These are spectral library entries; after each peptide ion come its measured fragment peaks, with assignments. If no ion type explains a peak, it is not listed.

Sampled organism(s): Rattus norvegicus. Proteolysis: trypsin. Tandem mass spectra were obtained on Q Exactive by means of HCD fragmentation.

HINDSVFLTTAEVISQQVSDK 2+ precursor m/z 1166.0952
147.113 15 y1
201.087 5 internal AE
201.123 5 internal IS
215.139 5 internal LT
216.098 5 internal SQ
223.155 100 a2
228.133 6 internal IN
251.150 86 b2
257.124 4 internal QQ
262.139 10 y2
300.155 5 internal AEV
343.160 6 internal IND
344.155 7 internal SQQ
347.183 17 b3-H2O
349.172 34 y3
365.192 10 b3
443.223 5 internal SQQV
448.240 19 y4
457.238 5 internal ISQQ
480.219 41 b4
549.233 11 b5-H2O
558.288 5 y5-H2O
559.274 8 y5-NH3
567.249 20 b5
576.298 17 y5
591.301 5 b11-H2O(2+)
638.328 15 a6
648.309 44 b6-H2O
666.318 36 b6
687.333 8 y6-NH3
704.353 13 y6
774.369 5 y7-NH3
785.393 10 a7
791.388 63 y7
795.388 5 b7-H2O
796.368 6 b7-NH3
813.390 48 b7
898.472 9 a8
904.474 32 y8
908.462 6 b8-H2O
909.447 5 b8-NH3
926.472 41 b8
1003.543 21 y9
1009.509 11 b9-H2O
1027.510 18 b9
1110.554 9 b10-H2O
1128.567 8 b10
1132.583 20 y10
1157.087 6 precursor-H2O(2+)
1157.590 16 precursor-NH3(2+)
1181.586 10 b11-H2O
1199.618 12 b11
1203.624 27 y11
1304.670 35 y12
1328.637 24 b12
1387.711 4 y13-H2O
1388.705 5 y13-NH3
1405.711 54 y13
1427.720 24 b13
1501.769 4 y14-NH3
1518.803 35 y14
1540.804 24 b14
1610.784 4 b15-NH3
1627.819 6 b15
1648.822 6 y15-NH3
1665.863 49 y15
1755.866 7 b16
1764.916 10 y16
1851.970 15 y17
1966.978 8 y18
1983.011 7 b18
2064.013 5 y19-NH3
2081.036 34 y19
Posterior probability: 0.99

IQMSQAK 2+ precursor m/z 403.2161
147.113 100 y1
200.140 14 y2-H2O
201.124 20 y2-NH3
218.150 50 y2
225.122 7 b2-NH3
242.150 6 b2
337.665 6 y6-H2O(2+)
433.241 8 y4
564.282 28 y5
675.320 18 y6-NH3
692.341 11 y6
Posterior probability: 0.95